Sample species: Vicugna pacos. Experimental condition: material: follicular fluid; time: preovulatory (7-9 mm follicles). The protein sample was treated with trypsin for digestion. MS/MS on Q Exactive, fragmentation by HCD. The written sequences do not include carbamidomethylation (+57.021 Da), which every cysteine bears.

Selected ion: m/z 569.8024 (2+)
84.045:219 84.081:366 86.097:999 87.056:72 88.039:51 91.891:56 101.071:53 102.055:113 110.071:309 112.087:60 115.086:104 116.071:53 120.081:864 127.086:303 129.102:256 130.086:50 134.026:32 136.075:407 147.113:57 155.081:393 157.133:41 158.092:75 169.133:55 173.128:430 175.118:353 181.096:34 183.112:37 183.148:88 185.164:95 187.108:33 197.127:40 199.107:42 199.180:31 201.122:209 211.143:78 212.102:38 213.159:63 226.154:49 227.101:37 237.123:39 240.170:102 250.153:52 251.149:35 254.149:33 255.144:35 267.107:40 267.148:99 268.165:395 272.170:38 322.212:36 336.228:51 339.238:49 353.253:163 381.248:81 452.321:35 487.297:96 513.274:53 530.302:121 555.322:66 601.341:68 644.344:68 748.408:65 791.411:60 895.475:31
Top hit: SLFFNPK(carb)SR (prob. 0.65)
Assignments: 86.10 [Imm-L/I], 87.06 [Imm-N], 112.09 [Imm-R-NH3], 120.08 [Imm-F], 158.09 [y1-NH3], 173.13 [a2], 175.12 [y1], 183.11 [b2-H2O], 201.12 [b2], 513.27 [y4-NH3], 530.30 [y4], 644.34 [y5], 791.41 [y6]